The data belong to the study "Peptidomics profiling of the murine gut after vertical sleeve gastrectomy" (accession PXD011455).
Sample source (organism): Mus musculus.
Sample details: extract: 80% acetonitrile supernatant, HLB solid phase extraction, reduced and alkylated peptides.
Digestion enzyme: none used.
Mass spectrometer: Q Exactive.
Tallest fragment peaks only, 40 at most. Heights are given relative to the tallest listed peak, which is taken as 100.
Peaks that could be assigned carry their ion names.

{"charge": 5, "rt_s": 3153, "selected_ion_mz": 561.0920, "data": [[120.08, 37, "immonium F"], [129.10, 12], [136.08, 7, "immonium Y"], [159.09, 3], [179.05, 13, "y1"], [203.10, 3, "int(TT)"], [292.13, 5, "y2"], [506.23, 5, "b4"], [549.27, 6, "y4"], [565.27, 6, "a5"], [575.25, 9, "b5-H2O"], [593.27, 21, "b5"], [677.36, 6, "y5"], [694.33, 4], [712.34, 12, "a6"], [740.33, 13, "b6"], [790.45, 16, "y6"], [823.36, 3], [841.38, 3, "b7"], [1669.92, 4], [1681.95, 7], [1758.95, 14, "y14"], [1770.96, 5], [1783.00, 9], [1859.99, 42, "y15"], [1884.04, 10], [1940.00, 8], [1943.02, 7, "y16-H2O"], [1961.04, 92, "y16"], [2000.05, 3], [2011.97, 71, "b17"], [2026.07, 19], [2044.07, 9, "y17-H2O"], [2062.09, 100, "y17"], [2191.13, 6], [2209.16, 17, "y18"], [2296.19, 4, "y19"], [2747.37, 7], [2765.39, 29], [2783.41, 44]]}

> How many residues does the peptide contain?
23 residues in total.

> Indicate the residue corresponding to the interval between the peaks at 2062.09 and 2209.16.
Delta = 147.07; match: phenylalanine (F) (residue mass 147.07).

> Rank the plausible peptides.
- ERGYSFTTTAEREIVRDIKEKLC(cam), very high, 99%

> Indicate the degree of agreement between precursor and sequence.
Calculation gives m/z 561.0908, hence an error of +2.1 ppm.

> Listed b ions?
b4, b5, b6, b7 and b17.

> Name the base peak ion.
That's y17 at m/z 2062.09, in other words the last 17 residues (TTTAEREIVRDIKEKLC), charge 1+.